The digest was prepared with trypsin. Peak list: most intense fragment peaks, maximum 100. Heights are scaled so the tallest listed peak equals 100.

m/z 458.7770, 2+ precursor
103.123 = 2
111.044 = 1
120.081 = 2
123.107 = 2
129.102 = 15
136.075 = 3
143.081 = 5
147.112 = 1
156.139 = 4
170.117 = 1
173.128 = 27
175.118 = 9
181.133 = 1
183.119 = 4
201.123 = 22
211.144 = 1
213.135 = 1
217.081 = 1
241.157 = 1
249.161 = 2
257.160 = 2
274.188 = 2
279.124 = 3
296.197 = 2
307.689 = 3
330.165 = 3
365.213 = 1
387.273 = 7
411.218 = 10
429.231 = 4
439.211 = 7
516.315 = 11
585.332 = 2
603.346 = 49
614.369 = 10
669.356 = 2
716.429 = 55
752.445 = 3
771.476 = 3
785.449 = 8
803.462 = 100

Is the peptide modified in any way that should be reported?
No modifications to list.

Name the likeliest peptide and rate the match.
ISLSELVR (99%)

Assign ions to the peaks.
a2+ 173.128; y1+ 175.118; b2+ 201.123; internal SE 217.081; y2-NH3+ 257.160; y2+ 274.188; b3-H2O+ 296.197; internal LSE 330.165; y3+ 387.273; internal SELV 429.231; y4+ 516.315; y5-H2O+ 585.332; y5+ 603.346; y6+ 716.429; y7-H2O+ 785.449; y7+ 803.462

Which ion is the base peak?
The peak at m/z 803.462 is y7+: the last 7 residues (SLSELVR), charge 1+.

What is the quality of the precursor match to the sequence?
The calculated value is m/z 458.7767, and the resulting error is +0.6 ppm.